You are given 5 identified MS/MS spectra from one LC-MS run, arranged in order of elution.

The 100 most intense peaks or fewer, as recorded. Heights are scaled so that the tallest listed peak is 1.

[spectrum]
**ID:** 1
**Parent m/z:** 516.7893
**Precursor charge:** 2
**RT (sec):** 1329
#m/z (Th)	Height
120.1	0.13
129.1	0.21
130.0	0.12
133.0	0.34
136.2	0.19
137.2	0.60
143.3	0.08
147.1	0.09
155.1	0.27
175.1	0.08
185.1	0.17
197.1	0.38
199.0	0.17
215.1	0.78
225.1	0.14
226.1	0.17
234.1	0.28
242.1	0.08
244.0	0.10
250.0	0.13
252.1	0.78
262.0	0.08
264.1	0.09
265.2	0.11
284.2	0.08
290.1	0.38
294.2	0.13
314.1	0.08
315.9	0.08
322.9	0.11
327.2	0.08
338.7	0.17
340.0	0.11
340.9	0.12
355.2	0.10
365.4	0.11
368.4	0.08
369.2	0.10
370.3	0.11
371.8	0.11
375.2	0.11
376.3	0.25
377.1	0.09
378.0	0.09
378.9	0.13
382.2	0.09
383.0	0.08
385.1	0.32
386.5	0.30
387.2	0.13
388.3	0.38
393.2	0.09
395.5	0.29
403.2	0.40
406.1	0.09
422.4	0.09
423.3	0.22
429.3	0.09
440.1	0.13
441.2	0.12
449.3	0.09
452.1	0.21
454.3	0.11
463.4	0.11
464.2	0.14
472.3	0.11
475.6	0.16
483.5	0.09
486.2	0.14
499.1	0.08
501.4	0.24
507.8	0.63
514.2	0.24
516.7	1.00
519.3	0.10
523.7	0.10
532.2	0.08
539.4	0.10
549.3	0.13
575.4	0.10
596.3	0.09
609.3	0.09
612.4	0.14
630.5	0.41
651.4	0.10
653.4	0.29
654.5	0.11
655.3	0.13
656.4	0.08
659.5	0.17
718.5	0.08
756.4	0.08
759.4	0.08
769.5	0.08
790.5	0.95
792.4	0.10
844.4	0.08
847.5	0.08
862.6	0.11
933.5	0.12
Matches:
1. ELC(+57.02)ELK(+8.01)PK(+8.01) (confidence 0.99)
Monoisotopic mass: 1031.5656 Da
Intensity explained: 38%
Cleavages seen: 6 of 7
Organism: Homo sapiens
Neutral mass: 1031.564 Da
Peak identities: 790.5 [y6]; 252.1 [y2]; 215.1 [a2]; 507.8 [precursor-18^2+]; 137.2 [y1-18]; 630.5 [y5]; 403.2 [b3]; 388.3 [y3]; 385.1 [b3-18]; 234.1 [y2-18]; 155.1 [y1]; 514.2 [b4-18]; 501.4 [y4]; 225.1 [b2-18]; 612.4 [y5-18]; 370.3 [y3-18]; 375.2 [a3]; 532.2 [b4]; 315.9 [y5^2+]

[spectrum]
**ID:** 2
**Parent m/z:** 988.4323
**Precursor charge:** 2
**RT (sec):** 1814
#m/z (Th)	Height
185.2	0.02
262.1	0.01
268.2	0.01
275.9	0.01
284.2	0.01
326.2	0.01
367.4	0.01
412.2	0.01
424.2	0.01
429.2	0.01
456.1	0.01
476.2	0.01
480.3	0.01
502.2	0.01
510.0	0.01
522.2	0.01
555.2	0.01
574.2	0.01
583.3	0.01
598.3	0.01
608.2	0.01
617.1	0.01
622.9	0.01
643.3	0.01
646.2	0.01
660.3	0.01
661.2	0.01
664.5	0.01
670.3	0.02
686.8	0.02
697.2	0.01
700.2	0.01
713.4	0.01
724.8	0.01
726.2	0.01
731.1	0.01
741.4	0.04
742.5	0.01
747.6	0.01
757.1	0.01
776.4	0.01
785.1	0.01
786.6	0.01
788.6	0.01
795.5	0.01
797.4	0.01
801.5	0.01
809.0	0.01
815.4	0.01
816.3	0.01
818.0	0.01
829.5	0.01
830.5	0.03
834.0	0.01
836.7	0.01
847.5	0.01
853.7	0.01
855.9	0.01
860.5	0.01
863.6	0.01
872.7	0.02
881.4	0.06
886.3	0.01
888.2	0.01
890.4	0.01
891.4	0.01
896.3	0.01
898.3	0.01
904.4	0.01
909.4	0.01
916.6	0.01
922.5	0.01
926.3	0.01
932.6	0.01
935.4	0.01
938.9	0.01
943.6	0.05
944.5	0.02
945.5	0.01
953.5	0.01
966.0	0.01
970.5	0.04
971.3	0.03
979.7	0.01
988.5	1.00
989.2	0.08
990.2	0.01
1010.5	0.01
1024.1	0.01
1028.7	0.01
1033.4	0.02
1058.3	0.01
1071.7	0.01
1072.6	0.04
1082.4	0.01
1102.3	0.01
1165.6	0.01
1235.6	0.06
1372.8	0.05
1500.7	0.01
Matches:
1. VDC(+57.02)TQHYELC(+57.02)SGNQVR(+10.01) (confidence 0.99)
Monoisotopic mass: 1974.8552 Da
Intensity explained: 22%
Cleavages seen: 12 of 15
Organism: Homo sapiens
Neutral mass: 1974.850 Da
Peak identities: 1235.6 [y10]; 881.4 [y14^2+]; 1372.8 [y11]; 943.6 [y8]; 741.4 [b6]; 1072.6 [y9]; 830.5 [y7]; 686.8 [y11^2+]; 944.5 [y8 M+1]; 1033.4 [b8]; 185.2 [y1]; 670.3 [y6]; 979.7 [precursor-18^2+]; 742.5 [b6 M+1]; 713.4 [a6]; 801.5 [y13^2+]; 904.4 [b7]; 1500.7 [y12]; 284.2 [y2]; 476.2 [b4]; 583.3 [y5]

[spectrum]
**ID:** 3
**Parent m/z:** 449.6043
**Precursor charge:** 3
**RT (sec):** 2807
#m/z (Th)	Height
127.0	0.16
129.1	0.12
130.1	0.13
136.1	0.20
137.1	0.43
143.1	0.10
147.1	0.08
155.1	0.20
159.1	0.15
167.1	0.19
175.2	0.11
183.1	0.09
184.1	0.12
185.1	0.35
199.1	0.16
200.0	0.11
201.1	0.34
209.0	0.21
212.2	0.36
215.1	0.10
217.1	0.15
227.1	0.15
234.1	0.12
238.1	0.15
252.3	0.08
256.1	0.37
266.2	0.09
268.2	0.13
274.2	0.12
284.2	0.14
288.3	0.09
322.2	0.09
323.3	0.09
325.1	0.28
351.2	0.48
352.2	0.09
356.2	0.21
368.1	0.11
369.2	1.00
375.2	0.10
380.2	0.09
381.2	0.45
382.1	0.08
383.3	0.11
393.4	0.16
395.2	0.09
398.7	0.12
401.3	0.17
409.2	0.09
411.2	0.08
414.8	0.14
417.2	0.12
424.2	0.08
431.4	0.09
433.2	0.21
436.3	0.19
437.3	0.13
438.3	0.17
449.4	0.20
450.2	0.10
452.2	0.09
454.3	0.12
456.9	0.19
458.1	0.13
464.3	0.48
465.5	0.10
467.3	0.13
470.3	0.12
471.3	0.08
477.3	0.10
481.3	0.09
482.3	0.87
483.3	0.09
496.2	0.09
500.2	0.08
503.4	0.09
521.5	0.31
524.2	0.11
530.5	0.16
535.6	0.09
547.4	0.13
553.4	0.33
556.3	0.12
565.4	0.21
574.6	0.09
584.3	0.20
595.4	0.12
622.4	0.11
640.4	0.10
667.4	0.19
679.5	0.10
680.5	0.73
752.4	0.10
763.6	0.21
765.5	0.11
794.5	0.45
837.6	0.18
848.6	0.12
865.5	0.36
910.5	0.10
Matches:
1. R(+10.01)IALTDNALIAR(+10.01) (confidence 0.99)
Monoisotopic mass: 1345.7945 Da
Intensity explained: 36%
Cleavages seen: 9 of 11
Organism: Homo sapiens
Neutral mass: 1345.791 Da
Peak identities: 369.2 [y3]; 482.3 [y4]; 680.5 [b6]; 464.3 [b4]; 351.2 [b3]; 794.5 [b7]; 256.1 [y2]; 865.5 [b8]; 185.1 [y1]; 553.4 [y5]; 565.4 [b5]; 433.2 [b8^2+ or y8-18^2+]; 667.4 [y6]; 238.1 [y2-18]; 547.4 [b5-18]; 465.5 [b4 M+1]; 483.3 [y4 M+1]

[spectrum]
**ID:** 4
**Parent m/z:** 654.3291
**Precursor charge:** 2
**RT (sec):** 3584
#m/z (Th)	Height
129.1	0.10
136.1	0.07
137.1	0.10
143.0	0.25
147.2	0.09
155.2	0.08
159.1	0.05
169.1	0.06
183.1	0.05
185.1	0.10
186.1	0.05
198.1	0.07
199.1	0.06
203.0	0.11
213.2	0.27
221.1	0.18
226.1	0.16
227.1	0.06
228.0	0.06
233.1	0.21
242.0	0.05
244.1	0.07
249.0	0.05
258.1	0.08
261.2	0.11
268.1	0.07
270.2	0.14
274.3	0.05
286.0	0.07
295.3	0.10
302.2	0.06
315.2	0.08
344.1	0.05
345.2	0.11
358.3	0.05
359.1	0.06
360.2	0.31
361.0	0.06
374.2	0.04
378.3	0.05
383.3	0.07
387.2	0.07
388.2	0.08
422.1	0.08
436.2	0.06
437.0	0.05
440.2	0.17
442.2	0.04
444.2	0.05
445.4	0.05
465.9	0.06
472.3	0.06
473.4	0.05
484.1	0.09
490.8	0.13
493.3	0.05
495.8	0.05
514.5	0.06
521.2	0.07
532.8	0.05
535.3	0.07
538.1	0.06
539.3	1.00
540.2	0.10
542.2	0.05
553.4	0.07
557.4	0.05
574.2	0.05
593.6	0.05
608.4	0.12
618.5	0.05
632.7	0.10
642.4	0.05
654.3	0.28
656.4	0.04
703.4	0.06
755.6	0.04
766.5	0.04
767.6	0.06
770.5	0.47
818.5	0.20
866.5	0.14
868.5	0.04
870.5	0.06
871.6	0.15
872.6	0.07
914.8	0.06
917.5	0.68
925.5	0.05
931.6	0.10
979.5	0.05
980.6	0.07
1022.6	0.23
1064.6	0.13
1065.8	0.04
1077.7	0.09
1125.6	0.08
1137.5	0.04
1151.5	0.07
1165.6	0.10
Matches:
1. AATFFGC(+57.02)IGIDK(+8.01) (confidence 0.99)
Monoisotopic mass: 1306.6471 Da
Intensity explained: 26%
Cleavages seen: 9 of 11
Organism: Homo sapiens
Neutral mass: 1306.644 Da
Peak identities: 917.5 [y8]; 770.5 [y7]; 143.0 [b2]; 440.2 [y4]; 226.1 [b3-18]; 270.2 [y2]; 1064.6 [y9]; 137.1 [y1-18]; 1165.6 [y10]; 155.2 [y1]; 1125.6 [a11]; 553.4 [y5]; 244.1 [b3]; 383.3 [y3]; 925.5 [b9]; 868.5 [b8]; 1065.8 [y9 M+1]

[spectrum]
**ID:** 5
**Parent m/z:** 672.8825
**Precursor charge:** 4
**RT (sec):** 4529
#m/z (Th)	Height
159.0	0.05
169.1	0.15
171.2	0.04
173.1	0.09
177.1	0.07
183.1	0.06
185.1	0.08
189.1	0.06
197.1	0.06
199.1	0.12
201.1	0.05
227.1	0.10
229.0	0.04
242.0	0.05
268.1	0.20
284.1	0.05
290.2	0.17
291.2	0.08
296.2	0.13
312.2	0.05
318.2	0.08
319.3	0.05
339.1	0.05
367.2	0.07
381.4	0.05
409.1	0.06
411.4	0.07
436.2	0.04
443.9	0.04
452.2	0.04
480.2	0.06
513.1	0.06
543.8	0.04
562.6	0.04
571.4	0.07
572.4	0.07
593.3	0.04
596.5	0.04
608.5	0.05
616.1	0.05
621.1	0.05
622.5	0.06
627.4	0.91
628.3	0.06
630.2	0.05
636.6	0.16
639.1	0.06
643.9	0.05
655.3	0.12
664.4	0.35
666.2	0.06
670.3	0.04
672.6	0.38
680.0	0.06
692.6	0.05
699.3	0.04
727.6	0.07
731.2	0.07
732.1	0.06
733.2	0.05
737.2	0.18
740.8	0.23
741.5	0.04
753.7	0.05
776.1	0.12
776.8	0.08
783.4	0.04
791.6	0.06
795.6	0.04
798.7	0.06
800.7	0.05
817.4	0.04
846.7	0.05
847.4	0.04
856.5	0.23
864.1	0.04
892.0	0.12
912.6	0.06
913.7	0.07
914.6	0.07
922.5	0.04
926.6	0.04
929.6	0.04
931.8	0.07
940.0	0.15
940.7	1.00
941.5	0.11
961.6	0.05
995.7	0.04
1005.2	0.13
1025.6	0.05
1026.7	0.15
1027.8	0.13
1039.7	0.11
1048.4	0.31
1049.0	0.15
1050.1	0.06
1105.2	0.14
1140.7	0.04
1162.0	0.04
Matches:
1. APVVLLSEPAC(+57.02)AHALEALATLLR(+10.01)PR(+10.01) (confidence 0.99)
Monoisotopic mass: 2687.5060 Da
Intensity explained: 39%
Cleavages seen: 11 of 24
Organism: Homo sapiens
Neutral mass: 2687.501 Da
Peak identities: 940.7 [y17^2+]; 627.4 [y17^3+]; 1048.4 [y19^2+]; 740.8 [y13^2+]; 856.5 [y15^2+ or b17-18^2+]; 268.1 [b3]; 737.2 [y20^3+]; 169.1 [b2]; 1105.2 [y20^2+]; 1005.2 [y18^2+]; 892.0 [y16^2+]; 1039.7 [y19-18^2+]; 185.1 [y1]; 367.2 [b4]; 846.7 [y7]; 593.3 [b6]

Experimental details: The sample material stems from Homo sapiens. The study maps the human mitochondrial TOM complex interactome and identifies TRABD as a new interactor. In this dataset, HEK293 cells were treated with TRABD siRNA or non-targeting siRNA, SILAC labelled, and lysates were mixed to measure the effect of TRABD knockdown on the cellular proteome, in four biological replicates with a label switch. Sample conditions: strain: HEK293 Flp-In T-REx; material: whole cell lysate; medium: SILAC DMEM high glucose with 10% dialyzed FBS; time: 72 h after siRNA transfection; silac mix: TRABD siRNA versus non-targeting siRNA. Peptides were generated by digestion with trypsin. Fragmentation: HCD; instrument: Orbitrap Ascend. Expect fragment mass errors of up to 0.5 m/z.